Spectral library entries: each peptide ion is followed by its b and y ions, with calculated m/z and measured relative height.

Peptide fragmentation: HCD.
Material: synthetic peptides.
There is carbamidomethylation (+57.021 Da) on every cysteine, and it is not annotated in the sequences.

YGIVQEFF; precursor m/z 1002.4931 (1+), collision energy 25
166.0863 7 y1
221.0921 9 b2
313.1547 22 y2
334.1761 79 b3
433.2445 40 b4
442.1973 9 y3
561.3031 49 b5
570.2559 60 y4
669.3243 16 y5
690.3457 100 b6
837.4141 73 b7

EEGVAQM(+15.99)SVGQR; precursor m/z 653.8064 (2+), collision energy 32
175.1190 14 y1
259.0925 14 b2
303.1775 5 y2
316.1139 32 b3
360.1990 51 y3
411.2003 8 y7^2
415.1823 8 b4
446.7189 13 y8^2
459.2674 14 y4
486.2195 3 b5
496.2531 3 y9^2
524.7639 4 y10^2
546.2994 40 y5
589.2852 2 y11^2
614.2780 2 b6
693.3348 45 y6
761.3134 1 b7
821.3934 46 y7
892.4305 100 y8
991.4990 4 y9
1048.5204 20 y10

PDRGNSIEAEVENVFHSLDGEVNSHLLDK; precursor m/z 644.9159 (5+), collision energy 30
147.1128 11 y1
262.1397 13 y2
270.6299 5 b5^2
313.1870 2 y5^2
314.1459 36 b6^2
370.6879 17 b7^2
371.1963 3 y10^3
375.2238 13 y3
413.7245 9 y7^2
426.2096 5 b4
435.2092 43 b8^2
463.2587 13 y8^2
470.7278 23 b9^2
488.3079 13 y4
521.9302 9 y14^3
535.2491 19 b10^2
540.2525 13 b5
556.2908 15 y10^2
570.9531 7 y15^3
613.8042 9 y11^2
625.3668 11 y5
627.2845 100 b6
641.9902 12 y17^3
649.3046 2 b12^2
670.3463 3 y12^2
685.0043 26 y18^3
706.3260 2 b13^2
713.8622 13 y13^2
718.0272 28 y19^3
740.3686 43 b7
761.0414 9 y20^3
782.3917 25 y14^2
784.7204 14 y21^3
826.4418 34 y7
855.9259 33 y15^2
869.4112 30 b8
905.4601 8 y16^2
925.5101 12 y8
940.4483 14 b9
941.4399 6 b17^2
962.4816 30 y17^2
1027.0029 30 y18^2
1054.5527 3 y9
1069.4908 10 b10
1076.5371 24 y19^2
1111.5742 11 y10
1141.0583 8 y20^2
1226.6012 11 y11
1426.7173 5 y13

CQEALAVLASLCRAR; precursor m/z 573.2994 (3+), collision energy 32
175.1190 3 y1
289.0965 16 b2
381.7056 1 y6^2
417.2242 2 y7^2
418.1391 8 b3
473.7662 7 y8^2
489.1762 3 b4
523.3004 14 y9^2
558.8190 41 y10^2
562.2878 3 y4
615.3610 34 y11^2
650.8795 55 y12^2
715.4008 100 y13^2
762.4039 4 y6
779.4301 12 y14^2
833.4410 1 y7
946.5251 1 y8